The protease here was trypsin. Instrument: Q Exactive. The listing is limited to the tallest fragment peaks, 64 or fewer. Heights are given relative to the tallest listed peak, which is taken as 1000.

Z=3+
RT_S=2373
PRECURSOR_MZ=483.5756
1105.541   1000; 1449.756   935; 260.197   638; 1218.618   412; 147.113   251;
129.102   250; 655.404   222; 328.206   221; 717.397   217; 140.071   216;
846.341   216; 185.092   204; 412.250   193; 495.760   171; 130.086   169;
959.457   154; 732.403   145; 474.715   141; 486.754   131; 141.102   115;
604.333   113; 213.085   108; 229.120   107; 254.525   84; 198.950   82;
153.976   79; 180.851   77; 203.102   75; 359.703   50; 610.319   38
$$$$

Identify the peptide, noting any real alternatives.
  ETLDEEKQTDLK (99%)

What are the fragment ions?
| m/z | ion |
|---|---|
| 129.102 | y1-H2O |
| 130.086 | y1-NH3 |
| 147.113 | y1 |
| 203.102 | a2 |
| 213.085 | b2-H2O |
| 229.120 | internal LD |
| 260.197 | y2 |
| 486.754 | y8-H2O++ |
| 495.760 | y8++ |
| 604.333 | y5 |
| 1105.541 | y9 |
| 1218.618 | y10 |

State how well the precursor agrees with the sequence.
Compared with the calculated m/z (483.5753), the error amounts to +0.5 ppm.